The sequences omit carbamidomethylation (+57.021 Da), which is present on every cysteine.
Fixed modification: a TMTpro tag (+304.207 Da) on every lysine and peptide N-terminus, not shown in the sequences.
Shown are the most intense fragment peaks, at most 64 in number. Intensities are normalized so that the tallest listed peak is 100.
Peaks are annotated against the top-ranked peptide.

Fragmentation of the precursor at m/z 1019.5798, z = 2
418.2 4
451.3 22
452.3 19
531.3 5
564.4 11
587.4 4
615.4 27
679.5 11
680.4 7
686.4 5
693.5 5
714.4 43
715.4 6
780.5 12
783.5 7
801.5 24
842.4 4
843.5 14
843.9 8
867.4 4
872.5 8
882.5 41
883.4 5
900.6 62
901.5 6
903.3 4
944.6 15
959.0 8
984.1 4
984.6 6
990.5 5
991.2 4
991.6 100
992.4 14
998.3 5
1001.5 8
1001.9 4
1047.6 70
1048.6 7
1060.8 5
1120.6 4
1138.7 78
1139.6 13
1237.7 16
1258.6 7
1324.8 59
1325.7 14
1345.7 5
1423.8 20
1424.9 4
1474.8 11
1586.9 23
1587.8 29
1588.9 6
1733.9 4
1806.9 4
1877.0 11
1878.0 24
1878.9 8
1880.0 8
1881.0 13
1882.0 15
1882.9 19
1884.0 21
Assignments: [(451.3, "y1 +K"), (564.4, "y2 +I"), (693.5, "y3 +E"), (780.5, "y4 +S"), (991.6, "y6 +PN"), (1138.7, "y7 +F"), (1237.7, "y8 +V"), (1324.8, "y9 +S"), (1423.8, "y10 +V"), (1586.9, "y11 +Y"), (452.3, "b1 +F"), (615.4, "b2 +Y"), (714.4, "b3 +V"), (801.5, "b4 +S"), (900.6, "b5 +V"), (1047.6, "b6 +F"), (1258.6, "b8 +PN"), (1345.7, "b9 +S"), (1474.8, "b10 +E"), (1587.8, "b11 +I"), (1120.6, "y7-H2O"), (783.5, "b4-H2O"), (882.5, "b5-H2O"), (587.4, "a2"), (686.4, "a3"), (872.5, "a5"), (715.4, "b3 isotope"), (883.4, "b5-H2O isotope"), (901.5, "b5 isotope"), (992.4, "y6 isotope"), (1048.6, "b6 isotope"), (1139.6, "y7 isotope"), (1325.7, "y9 isotope"), (1424.9, "y10 isotope"), (1588.9, "b11 isotope")]
Peptide candidates: {"FYVSVFPNSEIK": 0.99}
Modified residues: only the fixed ones
Molecular formula: C85[13C]14H150N16[15N]4O25
Backbone bonds with an ion: 10 of 11
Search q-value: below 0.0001
Species: Streptomyces formicae
Residues the ladder does not order: P7-N8

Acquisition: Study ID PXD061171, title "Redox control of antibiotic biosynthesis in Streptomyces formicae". The material is from Streptomyces formicae. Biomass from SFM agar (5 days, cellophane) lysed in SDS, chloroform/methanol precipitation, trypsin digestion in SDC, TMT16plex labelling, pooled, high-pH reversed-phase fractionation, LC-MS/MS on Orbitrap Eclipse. Recorded for this sample: material: whole-cell biomass; medium: SFM agar; time: 5 days growth. Protein cleavage by trypsin. Instrument = Orbitrap Eclipse; fragmentation = CID. Fragment masses are of low resolution, good to about 0.5 m/z.